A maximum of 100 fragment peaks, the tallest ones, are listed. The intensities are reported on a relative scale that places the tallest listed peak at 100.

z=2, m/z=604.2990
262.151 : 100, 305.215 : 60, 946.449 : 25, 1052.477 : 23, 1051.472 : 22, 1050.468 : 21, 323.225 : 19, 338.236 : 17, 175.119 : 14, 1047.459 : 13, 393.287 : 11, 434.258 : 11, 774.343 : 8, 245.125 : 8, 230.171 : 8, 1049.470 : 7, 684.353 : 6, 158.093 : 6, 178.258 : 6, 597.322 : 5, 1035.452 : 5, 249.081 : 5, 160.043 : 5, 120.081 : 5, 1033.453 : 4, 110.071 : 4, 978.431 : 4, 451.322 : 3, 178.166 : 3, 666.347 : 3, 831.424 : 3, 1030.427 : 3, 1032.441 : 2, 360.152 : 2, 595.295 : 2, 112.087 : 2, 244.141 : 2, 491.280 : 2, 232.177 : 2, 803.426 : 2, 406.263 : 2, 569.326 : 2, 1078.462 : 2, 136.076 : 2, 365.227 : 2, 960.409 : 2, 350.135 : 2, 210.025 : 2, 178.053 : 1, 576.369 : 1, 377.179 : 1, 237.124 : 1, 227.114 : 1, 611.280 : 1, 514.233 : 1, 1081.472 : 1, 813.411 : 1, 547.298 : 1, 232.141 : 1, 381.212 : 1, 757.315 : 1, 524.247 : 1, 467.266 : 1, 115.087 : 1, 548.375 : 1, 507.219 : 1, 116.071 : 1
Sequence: [+304.2071]-EYSFDSR
Assignment confidence: very strong
PTMs: a TMTpro tag on the N-terminus | Elemental formula: C47[13C]7H79N11[15N]2O18 | Calculated mass: 1206.5842 Da | Error: -0.6 ppm | Intensity explained: 57% | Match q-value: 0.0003 | Taxon: Mus musculus | Observed mass: 1206.583 Da | Order taken from the database: none
Annotation: 175.119 = y1; 262.151 = y2; 377.179 = y3; 524.247 = y4; 611.280 = y5; 774.343 = y6; 434.258 = b1; 597.322 = b2; 684.353 = b3; 831.424 = b4; 946.449 = b5; 158.093 = y1-17; 244.141 = y2-18; 245.125 = y2-17; 360.152 = y3-17; 507.219 = y4-17; 757.315 = y6-17; 666.347 = b3-18; 813.411 = b4-18; 406.263 = a1; 569.326 = a2; 803.426 = a4; 595.295 = prec-18(2+); 350.135 = int. SFD; 112.087 = Imm-R-17; 120.081 = Imm-F; 136.076 = Imm-Y; 305.215 = intact tag

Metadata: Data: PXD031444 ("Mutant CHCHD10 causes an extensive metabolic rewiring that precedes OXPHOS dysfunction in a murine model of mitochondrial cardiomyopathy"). The biological source of the sample is Mus musculus. Recorded for this sample: material: heart. Proteins were cut into peptides with trypsin. Acquired on Orbitrap Fusion Lumos with HCD.